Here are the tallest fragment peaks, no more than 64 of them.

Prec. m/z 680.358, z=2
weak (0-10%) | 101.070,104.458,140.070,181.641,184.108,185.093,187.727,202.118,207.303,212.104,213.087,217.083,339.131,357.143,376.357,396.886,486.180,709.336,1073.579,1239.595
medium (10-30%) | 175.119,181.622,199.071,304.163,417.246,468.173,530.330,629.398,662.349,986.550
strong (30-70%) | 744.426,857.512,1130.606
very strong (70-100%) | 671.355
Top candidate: QTGSELDVILER - very strong
Calculated mass: 1358.7042 Da | Bond coverage: 10 of 11
Identified fragments: 175.119 y1 +R; 304.163 y2 +E; 417.246 y3 +L; 530.330 y4 +I; 629.398 y5 +V; 744.426 y6 +D; 857.512 y7 +L; 986.550 y8 +E; 1073.579 y9 +S; 1130.606 y10 +G; 212.104 b2-H2O; 213.087 b2-NH3; 357.143 b4-NH3; 486.180 b5-NH3; 101.070 a1; 202.118 a2; 671.355 p-H2O 2+; 199.071 internal SE-H2O; 217.083 internal SE

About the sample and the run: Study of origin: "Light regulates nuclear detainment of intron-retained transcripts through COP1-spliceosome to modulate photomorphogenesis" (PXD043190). The analysed material came from Arabidopsis thaliana. Sample details: genotype: DCS2 overexpression (YFP tag); treatment: immunoprecipitation bait DCS2 (YFP tag). The digesting enzyme was trypsin. MS2 spectra: HCD, acquired on Orbitrap Fusion.